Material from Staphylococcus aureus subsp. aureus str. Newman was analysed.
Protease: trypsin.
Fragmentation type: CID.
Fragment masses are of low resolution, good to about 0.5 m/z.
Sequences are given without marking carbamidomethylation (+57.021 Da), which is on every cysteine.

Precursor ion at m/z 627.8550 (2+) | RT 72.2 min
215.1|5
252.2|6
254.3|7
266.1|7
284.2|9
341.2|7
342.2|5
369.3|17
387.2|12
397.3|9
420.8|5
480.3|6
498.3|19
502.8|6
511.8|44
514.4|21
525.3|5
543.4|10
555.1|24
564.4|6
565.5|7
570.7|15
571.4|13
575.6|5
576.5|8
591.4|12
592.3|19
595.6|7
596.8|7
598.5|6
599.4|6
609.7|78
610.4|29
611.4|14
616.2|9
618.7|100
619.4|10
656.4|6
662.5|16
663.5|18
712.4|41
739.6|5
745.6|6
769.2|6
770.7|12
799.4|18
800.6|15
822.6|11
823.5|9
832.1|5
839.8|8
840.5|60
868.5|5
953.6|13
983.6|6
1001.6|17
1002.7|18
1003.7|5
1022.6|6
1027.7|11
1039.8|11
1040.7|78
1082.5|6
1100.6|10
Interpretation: LTSIQTLEDVK[+8.0142]
Est. probability: 99%
Formula: C48[13C]6H95N11[15N]2O20
Monoisotopic mass: 1253.6958 Da
Intensity explained: 47%
Cleavages seen: 10 of 10
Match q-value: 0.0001
Measured neutral mass: 1253.695 Da
Peak annotations: 254.3 [y2]; 369.3 [y3]; 498.3 [y4]; 611.4 [y5]; 712.4 [y6]; 840.5 [y7]; 420.8 [y7 2+]; 953.6 [y8]; 1040.7 [y9]; 571.4 [y10 2+]; 215.1 [b2]; 543.4 [b5]; 1001.6 [b9]; 1100.6 [b10]; 480.3 [y4-H2O]; 822.6 [y7-H2O]; 1022.6 [y9-H2O]; 284.2 [b3-H2O]; 397.3 [b4-H2O]; 525.3 [b5-H2O]; 739.6 [b7-H2O]; 868.5 [b8-H2O]; 983.6 [b9-H2O]; 618.7 [parent-H2O 2+]